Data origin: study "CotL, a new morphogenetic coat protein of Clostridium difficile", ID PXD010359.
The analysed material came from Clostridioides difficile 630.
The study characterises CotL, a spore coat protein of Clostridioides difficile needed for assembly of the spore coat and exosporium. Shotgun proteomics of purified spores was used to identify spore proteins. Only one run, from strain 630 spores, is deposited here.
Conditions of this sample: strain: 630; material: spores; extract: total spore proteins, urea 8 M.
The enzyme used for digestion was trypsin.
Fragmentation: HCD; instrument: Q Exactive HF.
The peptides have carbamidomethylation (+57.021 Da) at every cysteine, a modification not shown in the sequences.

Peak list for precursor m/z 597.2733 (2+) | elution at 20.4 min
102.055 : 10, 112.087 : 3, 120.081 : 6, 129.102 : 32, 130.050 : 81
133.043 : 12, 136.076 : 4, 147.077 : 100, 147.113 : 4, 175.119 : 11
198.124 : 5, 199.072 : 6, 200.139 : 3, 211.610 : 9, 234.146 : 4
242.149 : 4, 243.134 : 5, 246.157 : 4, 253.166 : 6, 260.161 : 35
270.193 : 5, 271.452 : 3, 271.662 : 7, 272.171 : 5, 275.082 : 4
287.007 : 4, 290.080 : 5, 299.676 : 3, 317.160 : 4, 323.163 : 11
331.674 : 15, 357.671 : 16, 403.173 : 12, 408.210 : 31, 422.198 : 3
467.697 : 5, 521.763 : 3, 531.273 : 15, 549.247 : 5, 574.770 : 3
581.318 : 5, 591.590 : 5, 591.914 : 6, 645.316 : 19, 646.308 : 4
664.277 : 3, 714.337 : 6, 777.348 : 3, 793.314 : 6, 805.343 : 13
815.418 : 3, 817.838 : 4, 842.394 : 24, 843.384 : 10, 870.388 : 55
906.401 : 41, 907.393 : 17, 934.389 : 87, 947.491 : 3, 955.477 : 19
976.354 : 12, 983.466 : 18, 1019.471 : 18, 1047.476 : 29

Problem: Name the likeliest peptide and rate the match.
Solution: LRGGM(ox)NCELQ, 99%

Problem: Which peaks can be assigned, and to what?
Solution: y1+ (147.077), b8+ (934.389), y1-NH3+ (130.050), b8-CH4SO+ (870.388), y2+ (260.161), b9+ (1047.476), b6+ (645.316), b5+ (531.273), b7+ (805.343), b7++ (403.173), Imm-C(cam) (133.043), b6++ (323.163), Imm-E (102.055), b2-NH3+ (253.166), y2-NH3+ (243.134), int CE (290.080), b8++ (467.697), b2+ (270.193), b6-CH4SO+ (581.318), y2-H2O+ (242.149), int NC (275.082), Imm-R-NH3 (112.087), a7+ (777.348)